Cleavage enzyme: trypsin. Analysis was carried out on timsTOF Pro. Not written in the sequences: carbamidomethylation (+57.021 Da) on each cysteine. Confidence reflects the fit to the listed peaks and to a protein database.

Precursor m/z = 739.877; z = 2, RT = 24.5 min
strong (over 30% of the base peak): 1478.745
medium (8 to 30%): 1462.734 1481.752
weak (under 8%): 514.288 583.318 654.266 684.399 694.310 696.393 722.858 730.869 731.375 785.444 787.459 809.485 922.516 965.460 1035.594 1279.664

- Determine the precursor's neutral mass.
  It comes to 1477.739 Da, via (m/z − 1.00728) × 2.

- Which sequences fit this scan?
  AQDELHTGLPELR
Match confidence: high

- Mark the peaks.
    514.29 y4
  684.40 y6
  694.31 b6
  730.87 parent-H2O++
  731.38 parent-NH3++
  785.44 y7
  922.52 y8
  965.46 b9
  1035.59 y9
  1279.66 y11
  1478.75 parent

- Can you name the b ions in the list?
  b6 and b9.

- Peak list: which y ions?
  y4, y6, y7, y8, y9 and y11.

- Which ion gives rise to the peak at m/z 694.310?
  The peak at m/z 694.310 belongs to b6, i.e. the first 6 residues (AQDELH), charge 1+.